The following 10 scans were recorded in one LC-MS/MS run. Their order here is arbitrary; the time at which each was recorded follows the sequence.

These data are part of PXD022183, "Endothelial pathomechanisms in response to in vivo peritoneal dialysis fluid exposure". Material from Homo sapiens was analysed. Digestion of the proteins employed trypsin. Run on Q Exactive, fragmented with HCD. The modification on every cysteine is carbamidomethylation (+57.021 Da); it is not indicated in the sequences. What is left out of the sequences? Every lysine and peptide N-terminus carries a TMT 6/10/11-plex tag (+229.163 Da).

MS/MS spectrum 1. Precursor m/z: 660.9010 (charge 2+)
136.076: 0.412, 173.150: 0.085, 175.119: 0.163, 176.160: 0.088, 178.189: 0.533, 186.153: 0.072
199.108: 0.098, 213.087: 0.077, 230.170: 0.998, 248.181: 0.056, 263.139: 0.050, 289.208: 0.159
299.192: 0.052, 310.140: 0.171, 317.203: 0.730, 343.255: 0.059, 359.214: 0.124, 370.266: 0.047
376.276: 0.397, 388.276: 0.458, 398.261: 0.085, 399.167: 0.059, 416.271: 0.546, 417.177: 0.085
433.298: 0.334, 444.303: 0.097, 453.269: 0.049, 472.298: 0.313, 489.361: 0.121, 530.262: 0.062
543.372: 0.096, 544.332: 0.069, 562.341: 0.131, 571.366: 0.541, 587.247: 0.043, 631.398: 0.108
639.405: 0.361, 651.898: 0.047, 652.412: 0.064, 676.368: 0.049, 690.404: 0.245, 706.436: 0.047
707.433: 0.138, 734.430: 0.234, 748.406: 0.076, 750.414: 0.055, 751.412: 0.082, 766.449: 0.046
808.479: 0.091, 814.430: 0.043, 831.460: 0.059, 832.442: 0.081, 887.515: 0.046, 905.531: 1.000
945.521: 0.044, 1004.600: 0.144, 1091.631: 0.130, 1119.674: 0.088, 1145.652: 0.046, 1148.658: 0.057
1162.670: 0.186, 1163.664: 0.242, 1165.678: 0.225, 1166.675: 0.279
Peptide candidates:
#1 SVPTW[+31.9898]LK | probable, 90%
Assigned peaks: 905.531 y(5) | 230.170 tag ion | 317.203 b(1) | 416.271 b(2) | 388.276 a(2) | 376.276 y(1) | 690.404 y(3)-17 | 289.208 a(1) | 1004.600 y(6) | 707.433 y(3) | 489.361 y(2) | 808.479 y(4) | 398.261 b(2)-18 | 417.177 int PTW[+31.9898] | 832.442 b(5) | 530.262 int PTW[+31.9898]L | 399.167 int PTW[+31.9898]-18 | 453.269 y(5)^2+ | 651.898 precursor-18^2+ | 887.515 y(5)-18 | 945.521 b(6) | 814.430 b(5)-18
Recorded at 78.5 min

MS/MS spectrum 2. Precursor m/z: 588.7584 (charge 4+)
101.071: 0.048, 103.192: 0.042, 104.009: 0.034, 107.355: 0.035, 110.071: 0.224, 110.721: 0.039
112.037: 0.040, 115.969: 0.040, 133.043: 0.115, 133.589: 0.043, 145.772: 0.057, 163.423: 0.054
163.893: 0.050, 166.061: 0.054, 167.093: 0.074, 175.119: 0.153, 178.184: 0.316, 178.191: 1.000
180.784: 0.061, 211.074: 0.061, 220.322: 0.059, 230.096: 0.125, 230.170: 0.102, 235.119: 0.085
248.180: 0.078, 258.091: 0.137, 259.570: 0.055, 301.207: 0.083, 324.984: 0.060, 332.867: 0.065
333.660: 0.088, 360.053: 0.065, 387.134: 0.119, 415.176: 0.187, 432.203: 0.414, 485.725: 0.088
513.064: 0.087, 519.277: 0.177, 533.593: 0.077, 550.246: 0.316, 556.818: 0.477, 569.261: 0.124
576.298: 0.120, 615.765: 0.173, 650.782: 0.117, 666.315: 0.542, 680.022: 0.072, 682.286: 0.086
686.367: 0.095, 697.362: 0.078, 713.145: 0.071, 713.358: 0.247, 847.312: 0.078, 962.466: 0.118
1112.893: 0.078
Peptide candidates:
#1 AW[+31.9898]GHPCEMCPAQPHPCR | probable, 90%
Assigned peaks: 666.315 y(5) | 432.203 y(3) | 550.246 b(7)^2+ | 713.358 b(4) | 110.071 imm H | 415.176 y(3)-17 | 519.277 b(2) | 615.765 b(8)^2+ | 175.119 y(1) | 258.091 int PC | 230.096 int PC-28 | 569.261 y(4) | 576.298 b(3) | 387.134 int PCE | 962.466 y(8) | 133.043 imm C(cam) | 230.170 tag ion | 333.660 y(5)^2+ | 485.725 b(6)^2+ | 235.119 int HP | 301.207 b(1) | 101.071 imm Q
Recorded at 38.7 min

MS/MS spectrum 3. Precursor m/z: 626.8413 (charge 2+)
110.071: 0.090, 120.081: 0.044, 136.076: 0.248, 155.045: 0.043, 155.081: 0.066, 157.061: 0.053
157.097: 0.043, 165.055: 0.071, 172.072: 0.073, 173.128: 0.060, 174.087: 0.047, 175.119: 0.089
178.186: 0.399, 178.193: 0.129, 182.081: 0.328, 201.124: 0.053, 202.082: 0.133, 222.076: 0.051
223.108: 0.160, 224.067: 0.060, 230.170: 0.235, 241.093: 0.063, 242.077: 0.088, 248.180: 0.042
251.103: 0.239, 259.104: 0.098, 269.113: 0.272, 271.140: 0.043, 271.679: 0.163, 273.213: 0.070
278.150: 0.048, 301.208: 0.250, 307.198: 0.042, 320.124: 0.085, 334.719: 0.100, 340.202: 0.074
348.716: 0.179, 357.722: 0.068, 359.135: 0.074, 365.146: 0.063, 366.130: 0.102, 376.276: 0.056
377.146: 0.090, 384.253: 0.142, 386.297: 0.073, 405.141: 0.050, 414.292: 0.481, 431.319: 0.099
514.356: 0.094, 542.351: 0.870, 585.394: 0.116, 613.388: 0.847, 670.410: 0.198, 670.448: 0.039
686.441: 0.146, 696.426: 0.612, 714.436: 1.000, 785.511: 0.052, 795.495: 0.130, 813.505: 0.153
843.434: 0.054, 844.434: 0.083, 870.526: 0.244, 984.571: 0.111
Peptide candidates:
#1 ALQATVGNSY | confident, 99%
Assigned peaks: 714.436 b(5) | 542.351 b(3) | 613.388 b(4) | 696.426 b(5)-18 | 414.292 b(2) | 182.081 y(1) | 269.113 y(2) | 301.208 b(1) | 136.076 imm Y | 870.526 b(7) | 251.103 y(2)-18 | 230.170 tag ion | 813.505 b(6) | 686.441 a(5) | 202.082 int NS | 795.495 b(6)-18 | 585.394 a(4) | 984.571 b(8) | 366.130 y(3)-17 | 259.104 int GNS | 514.356 a(3) | 172.072 int GN | 386.297 a(2) | 273.213 a(1) | 241.093 int GNS-18 | 365.146 y(3)-18 | 173.128 int TV-28 | 201.124 int TV | 785.511 a(6) | 174.087 int NS-28 | 157.097 int VG | 271.140 int VGN
Recorded at 65.6 min

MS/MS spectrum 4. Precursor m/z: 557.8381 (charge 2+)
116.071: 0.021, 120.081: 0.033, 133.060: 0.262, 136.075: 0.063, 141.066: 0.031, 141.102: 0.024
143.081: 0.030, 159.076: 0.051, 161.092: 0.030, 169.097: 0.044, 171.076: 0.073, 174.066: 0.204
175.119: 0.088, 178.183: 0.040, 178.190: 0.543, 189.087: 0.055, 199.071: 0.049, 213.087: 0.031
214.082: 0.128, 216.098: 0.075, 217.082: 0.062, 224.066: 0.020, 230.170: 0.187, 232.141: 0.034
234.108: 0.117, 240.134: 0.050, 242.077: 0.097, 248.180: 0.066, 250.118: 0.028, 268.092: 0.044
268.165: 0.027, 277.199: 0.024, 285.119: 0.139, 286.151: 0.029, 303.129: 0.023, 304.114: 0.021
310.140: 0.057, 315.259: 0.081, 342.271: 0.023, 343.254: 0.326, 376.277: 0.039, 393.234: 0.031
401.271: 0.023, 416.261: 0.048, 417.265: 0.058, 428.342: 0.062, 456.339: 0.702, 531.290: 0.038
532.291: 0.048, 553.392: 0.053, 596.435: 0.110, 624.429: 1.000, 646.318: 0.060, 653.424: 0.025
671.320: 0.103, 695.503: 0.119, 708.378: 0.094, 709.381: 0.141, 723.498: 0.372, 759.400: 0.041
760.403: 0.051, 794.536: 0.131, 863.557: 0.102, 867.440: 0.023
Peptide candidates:
#1 IIPAVASTN | confident, 99%
Assigned peaks: 624.429 b(4) | 456.339 b(2) | 723.498 b(5) | 343.254 b(1) | 133.060 y(1) | 230.170 tag ion | 794.536 b(6) | 695.503 a(5) | 234.108 y(2) | 596.435 a(4) | 863.557 b(7)-18 | 315.259 a(1) | 216.098 y(2)-18 | 171.076 int ST-18 | 217.082 y(2)-17 | 428.342 a(2) | 189.087 int ST | 553.392 b(3) | 159.076 int AS | 169.097 int PA | 141.066 int AS-18 | 161.092 int ST-28 | 268.165 int PAV | 141.102 int PA-28 | 303.129 y(3)-18 | 304.114 y(3)-17
Recorded at 80.2 min

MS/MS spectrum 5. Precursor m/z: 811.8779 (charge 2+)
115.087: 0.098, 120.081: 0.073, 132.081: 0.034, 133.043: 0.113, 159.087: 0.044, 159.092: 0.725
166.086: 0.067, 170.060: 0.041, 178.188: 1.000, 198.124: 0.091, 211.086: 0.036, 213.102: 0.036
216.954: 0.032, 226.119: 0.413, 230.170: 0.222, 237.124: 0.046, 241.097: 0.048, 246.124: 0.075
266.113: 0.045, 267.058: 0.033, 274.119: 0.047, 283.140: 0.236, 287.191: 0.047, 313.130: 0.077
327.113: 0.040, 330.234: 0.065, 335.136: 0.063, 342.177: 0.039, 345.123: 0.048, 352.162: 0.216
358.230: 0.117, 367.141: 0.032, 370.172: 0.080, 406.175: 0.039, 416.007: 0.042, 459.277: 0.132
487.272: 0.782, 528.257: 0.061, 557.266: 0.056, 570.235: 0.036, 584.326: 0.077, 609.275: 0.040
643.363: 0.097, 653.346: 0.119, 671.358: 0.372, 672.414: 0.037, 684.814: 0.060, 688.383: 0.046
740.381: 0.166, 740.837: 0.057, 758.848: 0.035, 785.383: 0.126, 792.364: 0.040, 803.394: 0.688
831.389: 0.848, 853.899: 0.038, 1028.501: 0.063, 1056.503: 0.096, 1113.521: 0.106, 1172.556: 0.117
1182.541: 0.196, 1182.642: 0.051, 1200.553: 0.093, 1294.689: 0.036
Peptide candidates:
#1 GAEPSCPQGSWAF | confident, 99%
Assigned peaks: 831.389 b(6) | 487.272 b(3) | 159.092 imm W | 803.394 a(6) | 226.119 int PQ | 671.358 b(5) | 283.140 int PQG | 230.170 tag ion | 1182.541 b(10)-18 | 459.277 a(3) | 653.346 b(5)-18 | 358.230 b(2) | 1172.556 a(10) | 133.043 imm C(cam) | 1113.521 b(9) | 643.363 a(5) | 1056.503 b(8) | 1200.553 b(10) | 198.124 int PQ-28 | 370.172 int PQGS | 584.326 b(4) | 246.124 int SW-28 | 120.081 imm F | 166.086 y(1) | 330.234 a(2) | 1028.501 a(8) | 345.123 int PSC | 274.119 int SW | 287.191 b(1) | 237.124 y(2) | 792.364 y(7) | 327.113 int PSC-18 | 570.235 int PSCPQ
Recorded at 87.4 min

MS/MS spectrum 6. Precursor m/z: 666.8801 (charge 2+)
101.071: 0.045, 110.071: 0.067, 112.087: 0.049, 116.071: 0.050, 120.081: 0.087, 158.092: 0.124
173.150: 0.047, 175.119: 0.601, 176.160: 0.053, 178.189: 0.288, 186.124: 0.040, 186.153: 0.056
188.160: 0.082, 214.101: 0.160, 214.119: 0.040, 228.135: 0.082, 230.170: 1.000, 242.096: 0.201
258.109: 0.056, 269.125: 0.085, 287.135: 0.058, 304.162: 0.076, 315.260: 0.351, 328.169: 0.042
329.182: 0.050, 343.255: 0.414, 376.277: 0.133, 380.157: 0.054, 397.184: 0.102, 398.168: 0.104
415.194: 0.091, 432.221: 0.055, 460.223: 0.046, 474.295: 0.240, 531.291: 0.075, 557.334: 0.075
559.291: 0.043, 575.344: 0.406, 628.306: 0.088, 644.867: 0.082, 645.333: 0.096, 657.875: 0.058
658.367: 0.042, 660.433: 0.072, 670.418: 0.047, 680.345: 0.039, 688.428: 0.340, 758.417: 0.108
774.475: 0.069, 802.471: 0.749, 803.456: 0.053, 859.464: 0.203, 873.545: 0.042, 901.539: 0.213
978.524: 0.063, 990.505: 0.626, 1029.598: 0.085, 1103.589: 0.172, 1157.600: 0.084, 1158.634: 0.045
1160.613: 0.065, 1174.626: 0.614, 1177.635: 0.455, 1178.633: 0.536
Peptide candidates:
#1 IMTLNVQER | confident, 99%
Assigned peaks: 230.170 tag ion | 802.471 b(5) | 990.505 y(8) | 175.119 y(1) | 343.255 b(1) | 575.344 b(3) | 315.260 a(1) | 688.428 b(4) | 474.295 b(2) | 901.539 b(6) | 859.464 y(7) | 158.092 y(1)-17 | 758.417 y(6) | 645.333 y(5) | 415.194 y(3)-17 | 628.306 y(5)-17 | 1029.598 b(7) | 228.135 int LN | 304.162 y(2) | 557.334 b(3)-18 | 531.291 y(4) | 660.433 a(4) | 774.475 a(5) | 657.875 precursor-18^2+ | 287.135 y(2)-17 | 258.109 int QE | 432.221 y(3) | 329.182 int TLN | 112.087 imm R-17 | 670.418 b(4)-18 | 460.223 int MTLN | 101.071 imm Q | 1158.634 b(8) | 873.545 a(6) | 658.367 precursor-17^2+ | 214.119 int NV | 186.124 int NV-28
Recorded at 74.5 min

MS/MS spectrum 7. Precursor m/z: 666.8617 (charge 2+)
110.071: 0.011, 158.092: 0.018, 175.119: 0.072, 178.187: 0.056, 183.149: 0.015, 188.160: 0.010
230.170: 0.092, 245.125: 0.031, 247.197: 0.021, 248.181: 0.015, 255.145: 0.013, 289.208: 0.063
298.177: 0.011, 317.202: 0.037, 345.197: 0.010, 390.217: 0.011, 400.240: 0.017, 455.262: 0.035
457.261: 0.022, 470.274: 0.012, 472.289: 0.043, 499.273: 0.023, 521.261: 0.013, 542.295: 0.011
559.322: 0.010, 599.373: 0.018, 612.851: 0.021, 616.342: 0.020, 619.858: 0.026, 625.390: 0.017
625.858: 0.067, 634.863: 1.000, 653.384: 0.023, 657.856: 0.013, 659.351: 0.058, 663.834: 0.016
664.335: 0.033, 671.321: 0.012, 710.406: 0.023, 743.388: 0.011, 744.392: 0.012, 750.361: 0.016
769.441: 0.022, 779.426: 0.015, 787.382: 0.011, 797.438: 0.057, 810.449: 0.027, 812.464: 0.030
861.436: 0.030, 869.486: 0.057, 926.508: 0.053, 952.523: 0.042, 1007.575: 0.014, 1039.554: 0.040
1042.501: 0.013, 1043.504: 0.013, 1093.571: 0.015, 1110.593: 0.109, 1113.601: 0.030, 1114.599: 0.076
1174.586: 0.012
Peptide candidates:
#1 SM[+15.9949]GPVGSPLSR | confident, 99%
Assigned peaks: 634.863 precursor-64^2+ | 230.170 tag ion | 175.119 y(1) | 289.208 a(1) | 869.486 y(9) | 797.438 b(7)-64 | 472.289 y(4) | 952.523 y(10)-64 | 317.202 b(1) | 455.262 y(4)-17 | 245.125 y(2)-17 | 812.464 y(8) | 861.436 b(7) | 653.384 b(5)-64 | 710.406 b(6)-64 | 457.261 b(3)-64 | 616.342 y(6) | 158.092 y(1)-17 | 400.240 b(2)-64 | 1007.575 b(9)-64 | 657.856 precursor-18^2+ | 521.261 b(3) | 542.295 y(5)-17 | 559.322 y(5)
Recorded at 49.4 min

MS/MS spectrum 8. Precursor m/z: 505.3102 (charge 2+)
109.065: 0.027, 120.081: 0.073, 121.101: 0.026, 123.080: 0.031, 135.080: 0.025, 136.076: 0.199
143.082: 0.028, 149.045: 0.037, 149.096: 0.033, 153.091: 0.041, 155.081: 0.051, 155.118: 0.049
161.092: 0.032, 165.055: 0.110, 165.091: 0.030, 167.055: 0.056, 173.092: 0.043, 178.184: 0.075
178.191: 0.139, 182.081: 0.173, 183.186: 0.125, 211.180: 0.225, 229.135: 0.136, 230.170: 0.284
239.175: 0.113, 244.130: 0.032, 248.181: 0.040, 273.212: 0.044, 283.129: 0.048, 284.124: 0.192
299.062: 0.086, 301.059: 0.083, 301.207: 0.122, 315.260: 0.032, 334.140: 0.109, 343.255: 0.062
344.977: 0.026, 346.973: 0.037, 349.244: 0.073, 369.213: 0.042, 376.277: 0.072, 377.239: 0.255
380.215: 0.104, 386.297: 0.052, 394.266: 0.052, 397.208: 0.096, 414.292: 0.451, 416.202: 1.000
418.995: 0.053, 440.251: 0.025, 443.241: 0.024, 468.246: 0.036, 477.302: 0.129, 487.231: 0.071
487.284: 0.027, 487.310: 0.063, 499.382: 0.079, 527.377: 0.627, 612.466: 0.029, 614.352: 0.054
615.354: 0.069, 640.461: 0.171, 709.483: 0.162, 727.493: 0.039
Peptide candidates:
#1 ALLLSTY | confident, 98%
Assigned peaks: 527.377 b(3) | 414.292 b(2) | 230.170 tag ion | 136.076 imm Y | 182.081 y(1) | 640.461 b(4) | 709.483 b(5)-18 | 301.207 b(1) | 499.382 a(3) | 386.297 a(2) | 283.129 y(2) | 273.212 a(1) | 727.493 b(5) | 612.466 a(4)
Recorded at 98.5 min

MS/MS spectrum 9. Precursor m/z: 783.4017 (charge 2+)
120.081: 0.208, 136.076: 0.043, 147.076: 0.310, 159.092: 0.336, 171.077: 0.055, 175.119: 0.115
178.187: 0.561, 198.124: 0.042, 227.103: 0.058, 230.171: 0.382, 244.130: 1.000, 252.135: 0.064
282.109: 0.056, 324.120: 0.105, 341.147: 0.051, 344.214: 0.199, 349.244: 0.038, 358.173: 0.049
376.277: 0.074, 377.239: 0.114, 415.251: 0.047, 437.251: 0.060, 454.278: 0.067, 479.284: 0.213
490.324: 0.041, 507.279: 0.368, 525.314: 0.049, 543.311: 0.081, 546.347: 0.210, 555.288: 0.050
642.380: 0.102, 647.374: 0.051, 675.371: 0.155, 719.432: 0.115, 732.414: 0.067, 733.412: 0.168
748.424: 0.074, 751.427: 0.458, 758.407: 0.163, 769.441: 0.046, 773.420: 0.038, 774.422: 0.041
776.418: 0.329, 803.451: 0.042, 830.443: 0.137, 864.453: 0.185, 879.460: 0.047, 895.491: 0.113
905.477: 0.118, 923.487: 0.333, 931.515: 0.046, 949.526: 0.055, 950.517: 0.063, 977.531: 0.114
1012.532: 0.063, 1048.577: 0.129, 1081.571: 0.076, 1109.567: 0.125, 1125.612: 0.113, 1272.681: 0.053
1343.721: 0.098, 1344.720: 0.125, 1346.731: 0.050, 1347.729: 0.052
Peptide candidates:
#1 NYPATFWVNPQ | confident, 99%
Assigned peaks: 244.130 y(2) | 230.171 tag ion | 507.279 b(2) | 159.092 imm W | 923.487 b(6) | 776.418 b(5) | 147.076 y(1) | 479.284 a(2) | 120.081 imm F | 344.214 b(1) | 758.407 b(5)-18 | 675.371 b(4) | 1109.567 b(7) | 905.477 b(6)-18 | 895.491 a(6) | 1081.571 a(7) | 748.424 a(5) | 227.103 y(2)-17 | 647.374 a(4) | 341.147 y(3)-17 | 358.173 y(3) | 136.076 imm Y
Recorded at 96.4 min

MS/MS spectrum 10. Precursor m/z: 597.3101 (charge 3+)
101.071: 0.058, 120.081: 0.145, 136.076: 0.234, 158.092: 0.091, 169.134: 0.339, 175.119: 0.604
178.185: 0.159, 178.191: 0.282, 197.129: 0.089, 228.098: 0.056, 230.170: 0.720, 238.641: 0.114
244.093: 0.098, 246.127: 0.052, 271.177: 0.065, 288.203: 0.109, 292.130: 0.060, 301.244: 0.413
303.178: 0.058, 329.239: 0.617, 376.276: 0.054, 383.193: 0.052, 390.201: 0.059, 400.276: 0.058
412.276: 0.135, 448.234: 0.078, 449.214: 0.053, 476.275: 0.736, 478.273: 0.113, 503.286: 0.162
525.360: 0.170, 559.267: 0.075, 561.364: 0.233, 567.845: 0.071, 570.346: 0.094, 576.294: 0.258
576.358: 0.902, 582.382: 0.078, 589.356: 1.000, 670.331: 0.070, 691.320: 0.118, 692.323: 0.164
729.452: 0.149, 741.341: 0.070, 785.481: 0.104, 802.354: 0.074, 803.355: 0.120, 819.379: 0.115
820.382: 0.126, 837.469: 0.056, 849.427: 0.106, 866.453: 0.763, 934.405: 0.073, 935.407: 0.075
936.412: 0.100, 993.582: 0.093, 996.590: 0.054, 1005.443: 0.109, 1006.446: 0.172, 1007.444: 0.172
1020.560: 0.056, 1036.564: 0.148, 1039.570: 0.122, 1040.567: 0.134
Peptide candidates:
#1 VM[+15.9949]LPVADQDQCIR | confident, 99%
Assigned peaks: 589.356 b(3) | 476.275 b(2) | 230.170 tag ion | 329.239 b(1) | 175.119 y(1) | 301.244 a(1) | 169.134 int PV-28 | 576.294 y(4) | 561.364 a(3) | 525.360 b(3)-64 | 412.276 b(2)-64 | 691.320 y(5) | 819.379 y(6) | 288.203 y(2) | 1005.443 y(8) | 785.481 b(5) | 244.093 int DQ | 158.092 y(1)-17 | 197.129 int PV | 448.234 y(3) | 559.267 y(4)-17 | 935.407 y(7) 13C | 802.354 y(6)-17 | 934.405 y(7) | 271.177 y(2)-17 | 101.071 imm Q | 383.193 int PVAD
Recorded at 71.5 min